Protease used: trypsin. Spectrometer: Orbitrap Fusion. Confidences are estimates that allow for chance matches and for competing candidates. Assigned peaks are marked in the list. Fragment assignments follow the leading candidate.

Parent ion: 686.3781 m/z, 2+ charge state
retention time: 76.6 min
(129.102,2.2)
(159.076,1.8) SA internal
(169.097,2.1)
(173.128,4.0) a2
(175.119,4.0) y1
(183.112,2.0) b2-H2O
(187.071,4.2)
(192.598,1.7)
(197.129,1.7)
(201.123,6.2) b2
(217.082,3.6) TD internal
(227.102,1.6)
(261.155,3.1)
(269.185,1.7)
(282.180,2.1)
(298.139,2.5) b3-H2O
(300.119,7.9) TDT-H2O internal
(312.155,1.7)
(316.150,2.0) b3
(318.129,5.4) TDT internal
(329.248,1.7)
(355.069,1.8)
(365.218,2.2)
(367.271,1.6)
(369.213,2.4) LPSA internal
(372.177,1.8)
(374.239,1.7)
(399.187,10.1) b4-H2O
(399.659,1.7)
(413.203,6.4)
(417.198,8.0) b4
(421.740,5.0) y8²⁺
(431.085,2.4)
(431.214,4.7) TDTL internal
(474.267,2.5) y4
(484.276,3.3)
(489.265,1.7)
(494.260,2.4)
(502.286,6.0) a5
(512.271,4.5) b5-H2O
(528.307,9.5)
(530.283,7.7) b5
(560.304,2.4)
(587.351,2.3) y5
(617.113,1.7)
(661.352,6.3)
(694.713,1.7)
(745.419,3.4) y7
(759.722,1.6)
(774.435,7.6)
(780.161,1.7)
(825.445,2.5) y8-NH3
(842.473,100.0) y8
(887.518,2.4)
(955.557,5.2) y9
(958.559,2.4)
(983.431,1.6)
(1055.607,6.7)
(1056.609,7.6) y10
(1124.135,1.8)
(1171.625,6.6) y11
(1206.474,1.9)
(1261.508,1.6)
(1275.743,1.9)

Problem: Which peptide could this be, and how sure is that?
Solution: VTDTLPSALAVER
Confidence: firm
Lower-ranked matches: n/a

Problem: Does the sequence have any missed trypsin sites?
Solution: No site was missed.